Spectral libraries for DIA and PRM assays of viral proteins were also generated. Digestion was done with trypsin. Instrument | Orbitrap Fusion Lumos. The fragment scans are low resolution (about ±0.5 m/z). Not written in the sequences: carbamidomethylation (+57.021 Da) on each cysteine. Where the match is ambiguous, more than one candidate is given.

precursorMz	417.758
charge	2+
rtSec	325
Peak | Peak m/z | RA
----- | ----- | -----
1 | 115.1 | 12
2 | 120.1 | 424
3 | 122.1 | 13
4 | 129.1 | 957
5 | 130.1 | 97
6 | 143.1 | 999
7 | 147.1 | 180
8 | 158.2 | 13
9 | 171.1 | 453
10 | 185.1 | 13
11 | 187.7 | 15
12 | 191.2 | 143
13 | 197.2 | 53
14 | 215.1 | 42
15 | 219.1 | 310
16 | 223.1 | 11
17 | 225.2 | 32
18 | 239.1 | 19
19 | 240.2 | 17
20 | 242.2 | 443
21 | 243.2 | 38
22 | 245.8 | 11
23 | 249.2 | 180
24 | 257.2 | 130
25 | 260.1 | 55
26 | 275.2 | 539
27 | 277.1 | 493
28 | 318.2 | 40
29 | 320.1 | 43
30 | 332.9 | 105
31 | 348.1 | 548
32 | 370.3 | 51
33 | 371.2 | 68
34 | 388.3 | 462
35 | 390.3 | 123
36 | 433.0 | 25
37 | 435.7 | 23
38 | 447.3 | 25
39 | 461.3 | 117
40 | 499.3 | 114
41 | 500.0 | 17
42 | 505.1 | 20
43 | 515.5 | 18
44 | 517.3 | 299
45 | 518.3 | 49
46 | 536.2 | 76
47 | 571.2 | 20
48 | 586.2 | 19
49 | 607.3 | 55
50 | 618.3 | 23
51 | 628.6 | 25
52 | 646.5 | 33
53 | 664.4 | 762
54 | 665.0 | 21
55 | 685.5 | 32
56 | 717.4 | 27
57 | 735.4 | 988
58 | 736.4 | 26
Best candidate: VAFEIKK
Confidence: near certain, 99%
Other possibilities: none in contention
Modifications: none; Calculated mass: 833.5011 Da; Backbone bonds with an ion: 6 of 6
Marked peaks: 143.1 [a2], 735.4 [y6], 129.1 [y1-H2O], 664.4 [y5], 275.2 [y2], 388.3 [y3], 171.1 [b2], 120.1 [imm(F)], 517.3 [y4], 147.1 [y1], 257.2 [y2-H2O], 499.3 [y4-H2O], 332.9 [y5 2+], 371.2 [y3-NH3], 370.3 [y3-H2O], 518.3 [y4 13C], 318.2 [b3], 646.5 [y5-H2O], 717.4 [y6-H2O], 736.4 [y6 13C], 447.3 [b4]